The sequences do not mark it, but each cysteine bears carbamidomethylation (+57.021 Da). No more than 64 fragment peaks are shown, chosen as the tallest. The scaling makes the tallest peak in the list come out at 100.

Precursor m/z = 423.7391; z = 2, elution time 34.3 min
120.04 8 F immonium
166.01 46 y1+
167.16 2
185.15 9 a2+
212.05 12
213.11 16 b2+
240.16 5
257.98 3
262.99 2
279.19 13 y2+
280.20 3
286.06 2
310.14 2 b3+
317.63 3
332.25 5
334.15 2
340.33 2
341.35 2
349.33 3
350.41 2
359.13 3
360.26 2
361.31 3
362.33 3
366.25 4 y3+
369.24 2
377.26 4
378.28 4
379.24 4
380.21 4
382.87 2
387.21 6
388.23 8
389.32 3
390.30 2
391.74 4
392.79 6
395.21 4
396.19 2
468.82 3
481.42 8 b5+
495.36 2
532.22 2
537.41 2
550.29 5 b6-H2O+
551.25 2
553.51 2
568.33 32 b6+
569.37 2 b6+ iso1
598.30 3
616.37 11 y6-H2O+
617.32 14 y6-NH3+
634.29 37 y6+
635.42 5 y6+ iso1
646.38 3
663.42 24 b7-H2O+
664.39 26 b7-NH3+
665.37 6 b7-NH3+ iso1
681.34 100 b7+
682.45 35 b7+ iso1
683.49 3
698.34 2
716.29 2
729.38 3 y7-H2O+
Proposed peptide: VLPNGSLF
Estimated probability: 99%
PTMs: none
Molecular formula: C40H63N9O11
Error: -1.2 ppm
Explained intensity: 75%
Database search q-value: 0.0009
Protein match: Advanced glycosylation end product-specific receptor (AGER, Q15109)
Precursor neutral mass: 845.464 Da
Specificity: one end was not made by the enzyme

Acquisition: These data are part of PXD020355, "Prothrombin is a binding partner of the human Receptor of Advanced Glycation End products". Sample species: Homo sapiens. The sample: material: plasma; extract: pull-down eluate, SDS-PAGE gel band, trypsin and chymotrypsin in-gel digest; fraction: gel spot 36. The proteins were cleaved with trypsin. The measurements used LTQ Orbitrap as the mass spectrometer and CID for fragmentation. Fragment masses are of low resolution, good to about 0.5 m/z.